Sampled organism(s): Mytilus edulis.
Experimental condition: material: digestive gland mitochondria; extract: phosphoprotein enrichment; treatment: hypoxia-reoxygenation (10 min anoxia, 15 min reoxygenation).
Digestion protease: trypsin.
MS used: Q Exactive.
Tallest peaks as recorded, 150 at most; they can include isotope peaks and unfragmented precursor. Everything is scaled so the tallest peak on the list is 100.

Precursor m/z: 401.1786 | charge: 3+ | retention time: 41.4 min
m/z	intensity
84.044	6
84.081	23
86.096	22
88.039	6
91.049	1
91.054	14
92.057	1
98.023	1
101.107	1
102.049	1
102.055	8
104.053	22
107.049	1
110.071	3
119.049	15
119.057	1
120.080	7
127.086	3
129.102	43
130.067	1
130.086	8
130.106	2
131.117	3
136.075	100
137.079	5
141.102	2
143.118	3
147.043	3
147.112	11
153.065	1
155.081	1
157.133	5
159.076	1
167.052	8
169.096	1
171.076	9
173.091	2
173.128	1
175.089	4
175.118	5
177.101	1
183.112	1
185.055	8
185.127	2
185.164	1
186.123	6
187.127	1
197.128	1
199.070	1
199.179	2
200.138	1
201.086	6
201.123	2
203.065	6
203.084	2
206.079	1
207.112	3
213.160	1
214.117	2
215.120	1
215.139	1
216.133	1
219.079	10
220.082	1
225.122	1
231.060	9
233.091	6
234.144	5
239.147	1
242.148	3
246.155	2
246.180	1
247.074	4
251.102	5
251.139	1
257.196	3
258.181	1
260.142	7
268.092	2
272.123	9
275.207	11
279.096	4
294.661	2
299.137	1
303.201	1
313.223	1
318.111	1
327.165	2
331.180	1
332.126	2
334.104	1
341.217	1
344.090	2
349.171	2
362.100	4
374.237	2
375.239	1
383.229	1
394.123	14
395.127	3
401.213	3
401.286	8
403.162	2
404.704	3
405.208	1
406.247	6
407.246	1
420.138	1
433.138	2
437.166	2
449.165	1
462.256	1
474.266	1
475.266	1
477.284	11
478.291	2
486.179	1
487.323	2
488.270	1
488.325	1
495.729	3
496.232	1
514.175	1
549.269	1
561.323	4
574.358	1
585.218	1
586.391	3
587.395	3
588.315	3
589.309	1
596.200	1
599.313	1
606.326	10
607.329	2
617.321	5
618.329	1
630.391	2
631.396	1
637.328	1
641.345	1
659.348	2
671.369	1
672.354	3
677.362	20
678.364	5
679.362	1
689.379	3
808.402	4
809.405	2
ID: YDDMAEAMKK - confident
Calculated mass: 1200.5155 Da
Precursor error: -1.3 ppm
Matched intensity: 56%
Bond coverage: 8 of 9
From protein: YWHAB_Q_Z (MEDL_691, A0A8S3PR18)
Position in protein: 26-35
Protein's organism: Mytilus edulis
Residues whose order the peaks leave open: Y1-D2
Peak annotations: immonium E-H2O = 84.044 | immonium K-NH3 = 84.081 | immonium D = 88.039 | immonium K = 101.107 | immonium E = 102.055 | immonium M = 104.053 | y1-H2O = 129.102 | y1-NH3 = 130.086 | y1-H2O+i = 130.106 | immonium Y = 136.075 | immonium Y+i = 137.079 | y1 = 147.112 | y4^2 = 239.147 | a2 = 251.102 | y2-H2O = 257.196 | y2-NH3 = 258.181 | internal-AEA = 272.123 | y2 = 275.207 | b2 = 279.096 | y5-H2O^2 = 294.661 | internal-DMA = 318.111 | internal-AMK = 331.180 | internal-MAE = 332.126 | internal-DDM = 362.100 | b3 = 394.123 | b3+i = 395.127 | internal-MAEA = 403.162 | y7^2 = 404.704 | y7^2+i = 405.208 | y3 = 406.247 | y3+i = 407.246 | internal-DDMA = 433.138 | y4 = 477.284 | y4+i = 478.291 | y5-H2O = 588.315 | b5 = 596.200 | y5 = 606.326 | y5+i = 607.329 | y6-H2O = 659.348 | y6 = 677.362 | y6+i = 678.364 | y6+2i = 679.362 | y7 = 808.402 | y7+i = 809.405